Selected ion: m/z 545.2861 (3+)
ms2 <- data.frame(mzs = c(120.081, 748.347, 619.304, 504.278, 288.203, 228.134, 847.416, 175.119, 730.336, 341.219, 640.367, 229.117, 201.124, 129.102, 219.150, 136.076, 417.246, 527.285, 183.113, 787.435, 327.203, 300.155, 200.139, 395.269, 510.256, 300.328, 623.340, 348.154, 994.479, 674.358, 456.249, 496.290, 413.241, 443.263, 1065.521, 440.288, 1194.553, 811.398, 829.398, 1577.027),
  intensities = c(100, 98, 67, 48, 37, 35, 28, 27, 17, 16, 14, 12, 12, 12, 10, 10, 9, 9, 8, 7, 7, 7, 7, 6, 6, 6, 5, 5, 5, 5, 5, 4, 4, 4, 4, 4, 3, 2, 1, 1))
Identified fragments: {"y1 +R": 175.119, "y2 +L": 288.203, "y3 +E": 417.246, "y4 +S": 504.278, "y5 +D": 619.304, "y6 +E": 748.347, "y7 +V": 847.416, "y8 +F": 994.479, "y9 +A": 1065.521, "y10 +E": 1194.553, "b2 +LN": 228.134, "b3 +L": 341.219, "b4 +V": 440.288, "b6 +EA": 640.367, "b7 +F": 787.435, "y6-H2O": 730.336, "y7-H2O": 829.398, "b6-NH3": 623.340, "a2": 200.139, "internal VE-CO": 201.124, "internal VE": 229.117, "internal VEA": 300.155, "internal NLV": 327.203, "internal EAF": 348.154, "internal LVEA": 413.241, "immonium F": 120.081}
Best hit: LNLVEAFVEDSELR (0.99)
Precursor error: +0.3 ppm
Matched intensity: 87%
Protein's organism: Mus musculus

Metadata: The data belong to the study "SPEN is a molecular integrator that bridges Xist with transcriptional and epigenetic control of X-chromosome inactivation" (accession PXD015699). Material from Mus musculus was analysed. Recorded for this sample: material: nuclear extract; extract: GFP-trap immunoprecipitate. enzyme=trypsin. Instrument: Q Exactive HF-X, HCD.